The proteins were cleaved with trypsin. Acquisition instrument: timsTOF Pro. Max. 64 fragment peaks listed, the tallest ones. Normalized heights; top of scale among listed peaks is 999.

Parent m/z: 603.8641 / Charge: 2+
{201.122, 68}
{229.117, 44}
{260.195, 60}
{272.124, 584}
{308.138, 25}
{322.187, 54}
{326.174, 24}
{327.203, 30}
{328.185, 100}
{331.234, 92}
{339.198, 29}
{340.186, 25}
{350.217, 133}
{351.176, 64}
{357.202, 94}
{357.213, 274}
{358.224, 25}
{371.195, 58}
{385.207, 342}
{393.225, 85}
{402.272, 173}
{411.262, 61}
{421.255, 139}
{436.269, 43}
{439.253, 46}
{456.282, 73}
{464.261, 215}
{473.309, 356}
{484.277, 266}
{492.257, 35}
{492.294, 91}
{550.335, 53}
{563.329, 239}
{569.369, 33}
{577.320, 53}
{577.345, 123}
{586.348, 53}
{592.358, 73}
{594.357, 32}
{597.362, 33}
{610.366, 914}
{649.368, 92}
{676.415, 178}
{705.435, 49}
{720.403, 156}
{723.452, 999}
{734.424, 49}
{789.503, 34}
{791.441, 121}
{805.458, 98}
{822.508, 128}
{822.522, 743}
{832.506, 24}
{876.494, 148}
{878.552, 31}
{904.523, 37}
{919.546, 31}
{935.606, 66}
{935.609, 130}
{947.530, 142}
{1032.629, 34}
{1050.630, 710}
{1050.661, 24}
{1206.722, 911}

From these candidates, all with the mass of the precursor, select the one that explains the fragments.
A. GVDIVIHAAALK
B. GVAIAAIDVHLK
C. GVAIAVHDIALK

Result: A, GVDIVIHAAALK. b and y ions that find a matching peak: 17 for A, 3 for B and 5 for C.

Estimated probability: 0.99
Annotation: 260.195 [y2], 331.234 [y3], 402.272 [y4], 473.309 [y5], 610.366 [y6], 723.452 [y7], 822.522 [y8], 935.606 [y9], 1050.630 [y10], 272.124 [b3], 385.207 [b4], 484.277 [b5], 597.362 [b6], 734.424 [b7], 805.458 [b8], 876.494 [b9], 947.530 [b10], 456.282 [y5-NH3], 1032.629 [y10-H2O], 357.213 [a4], 569.369 [a6], 1206.722 [p], 201.122 [internal DI-CO], 229.117 [internal DI], 322.187 [internal IHA], 327.203 [internal AAAL], 328.185 [internal VDI], 350.217 [internal VIH], 351.176 [internal HAAA], 393.225 [internal IHAA], 421.255 [internal VIHA]